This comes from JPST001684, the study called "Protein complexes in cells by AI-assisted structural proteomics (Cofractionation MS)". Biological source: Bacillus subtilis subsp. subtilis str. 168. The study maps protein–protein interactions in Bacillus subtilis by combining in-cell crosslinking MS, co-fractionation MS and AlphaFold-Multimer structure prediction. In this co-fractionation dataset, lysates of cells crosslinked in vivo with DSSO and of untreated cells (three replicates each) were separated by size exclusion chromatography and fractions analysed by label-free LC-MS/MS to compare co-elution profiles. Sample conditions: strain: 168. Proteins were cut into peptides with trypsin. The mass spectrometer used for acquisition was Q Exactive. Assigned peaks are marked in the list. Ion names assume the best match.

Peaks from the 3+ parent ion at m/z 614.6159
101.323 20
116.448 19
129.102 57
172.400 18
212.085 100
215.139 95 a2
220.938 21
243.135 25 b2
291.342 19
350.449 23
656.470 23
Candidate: IEGADEEIREM[+15.9949]SYQR
P(correct): 60%
Neutral mass: 1840.826 Da